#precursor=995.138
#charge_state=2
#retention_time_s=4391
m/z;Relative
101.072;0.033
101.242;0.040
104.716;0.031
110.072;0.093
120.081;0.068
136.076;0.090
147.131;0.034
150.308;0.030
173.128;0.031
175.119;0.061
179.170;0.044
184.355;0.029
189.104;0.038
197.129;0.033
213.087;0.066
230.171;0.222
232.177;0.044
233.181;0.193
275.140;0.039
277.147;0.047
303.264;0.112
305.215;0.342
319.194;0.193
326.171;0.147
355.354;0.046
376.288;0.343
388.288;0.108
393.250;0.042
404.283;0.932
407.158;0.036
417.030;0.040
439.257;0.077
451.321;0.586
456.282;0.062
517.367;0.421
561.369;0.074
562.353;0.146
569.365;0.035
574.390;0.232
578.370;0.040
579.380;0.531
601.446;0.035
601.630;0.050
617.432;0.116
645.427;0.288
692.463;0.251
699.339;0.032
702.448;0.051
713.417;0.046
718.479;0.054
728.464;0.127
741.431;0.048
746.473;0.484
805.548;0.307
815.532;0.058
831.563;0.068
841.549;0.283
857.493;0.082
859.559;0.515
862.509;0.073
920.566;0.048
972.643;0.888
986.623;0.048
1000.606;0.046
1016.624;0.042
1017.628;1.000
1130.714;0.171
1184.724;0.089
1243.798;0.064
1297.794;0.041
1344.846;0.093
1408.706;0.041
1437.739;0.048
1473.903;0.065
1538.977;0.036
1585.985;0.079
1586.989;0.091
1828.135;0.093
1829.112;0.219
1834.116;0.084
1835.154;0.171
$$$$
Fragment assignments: y1 451.321; y2 579.380; y3 692.463; y4 805.548; y6 1017.628; y7 1130.714; y8 1243.798; y9 1344.846; y12 1585.985; b1 404.283; b2 517.367; b3 574.390; b4 645.427; b5 746.473; b6 859.559; b7 972.643; b9 1184.724; y2-H2O 561.369; y2-NH3 562.353; y6-NH3 1000.606; b5-H2O 728.464; b6-H2O 841.549; a1 376.288; a4 617.432; a5 718.479; a6 831.563; parent-NH3++ 986.623; int. PD 213.087; int. LPD 326.171; int. LLPD 439.257; Q immonium 101.072; cleaved tag 305.215; y12 13C 1586.989
Peptide matches:
#1 [TMTpro]-VLGATLLPDLIQK[TMTpro] [near certain, 99%]
Mods: a TMTpro tag on the N-terminus and a TMTpro tag on K13; Cleavages seen: 11 of 12; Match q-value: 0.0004; Source protein: Puromycin-sensitive aminopeptidase (NPEPPS, P55786); Position in protein: 782-794; Precursor neutral mass: 1988.261 Da

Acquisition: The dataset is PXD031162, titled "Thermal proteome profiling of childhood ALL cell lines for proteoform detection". In terms of species, the sample is from Homo sapiens. The proteins were cleaved with trypsin. Fragmentation was carried out by HCD, with Q Exactive HF as the instrument.